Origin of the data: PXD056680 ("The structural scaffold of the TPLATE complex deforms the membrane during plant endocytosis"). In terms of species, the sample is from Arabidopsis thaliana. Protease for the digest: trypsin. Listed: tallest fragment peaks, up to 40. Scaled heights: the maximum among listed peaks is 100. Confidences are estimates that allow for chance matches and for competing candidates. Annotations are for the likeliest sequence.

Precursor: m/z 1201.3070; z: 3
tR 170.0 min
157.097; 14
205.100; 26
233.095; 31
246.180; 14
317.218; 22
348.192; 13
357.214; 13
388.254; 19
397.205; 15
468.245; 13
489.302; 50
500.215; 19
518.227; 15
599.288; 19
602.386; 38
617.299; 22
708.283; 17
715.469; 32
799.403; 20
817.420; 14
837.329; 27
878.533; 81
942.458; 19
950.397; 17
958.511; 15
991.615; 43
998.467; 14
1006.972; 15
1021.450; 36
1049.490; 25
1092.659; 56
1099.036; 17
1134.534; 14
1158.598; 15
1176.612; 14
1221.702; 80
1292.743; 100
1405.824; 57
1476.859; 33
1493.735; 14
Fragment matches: 246.180 -> y2+; 317.218 -> y3+; 388.254 -> y4+; 489.302 -> y5+; 602.386 -> y6+; 715.469 -> y7+; 878.533 -> y8+; 991.615 -> y9+; 1092.659 -> y10+; 1221.702 -> y11+; 1292.743 -> y12+; 1405.824 -> y13+; 1476.859 -> y14+; 233.095 -> b2+; 518.227 -> b5+; 617.299 -> b6+; 942.458 -> b17++; 1006.972 -> b18++; 1099.036 -> b20++; 500.215 -> b5-H2O+; 599.288 -> b6-H2O+; 799.403 -> b8-H2O+; 998.467 -> b18-NH3++; 205.100 -> a2+; 157.097 -> int VG; 348.192 -> int SIF; 357.214 -> int ITAA
Best hit: TMLGDVSIFLVGKDEYDELALAETIYIITAAVK
Certainty: high
Alternative assignments: none in contention
Mods: none
Formula: C165H265N35O52S
Mass error: +2.9 ppm
Explained intensity: 79%
Bonds covered: 18 of 32
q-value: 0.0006
Observed mass: 3600.899 Da
Specificity: one end was not made by the enzyme